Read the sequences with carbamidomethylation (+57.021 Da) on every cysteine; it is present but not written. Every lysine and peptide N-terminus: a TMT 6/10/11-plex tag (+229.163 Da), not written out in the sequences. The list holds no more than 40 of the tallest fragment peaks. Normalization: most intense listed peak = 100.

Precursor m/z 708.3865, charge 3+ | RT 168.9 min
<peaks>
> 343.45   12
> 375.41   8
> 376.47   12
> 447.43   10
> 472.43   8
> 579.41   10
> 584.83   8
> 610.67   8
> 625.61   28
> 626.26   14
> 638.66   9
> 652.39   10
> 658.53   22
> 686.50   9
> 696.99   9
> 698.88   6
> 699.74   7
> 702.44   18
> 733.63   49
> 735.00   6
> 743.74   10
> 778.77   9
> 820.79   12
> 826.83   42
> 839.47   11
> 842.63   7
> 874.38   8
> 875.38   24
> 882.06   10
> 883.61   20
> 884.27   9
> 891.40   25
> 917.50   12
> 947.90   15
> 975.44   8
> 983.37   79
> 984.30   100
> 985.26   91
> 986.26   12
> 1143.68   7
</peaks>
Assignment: no peptide assigned

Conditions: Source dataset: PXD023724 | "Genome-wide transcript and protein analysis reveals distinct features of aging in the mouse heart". Sample origin: Mus musculus. Conditions of this sample: strain: Diversity Outbred; material: heart; mixed in run: 10 mice of ages 6, 12 and 18 months, both sexes. The peptides come from proteins digested with trypsin. MS instrument: Orbitrap Fusion | fragmentation: CID. Fragment tolerance: 0.5 m/z.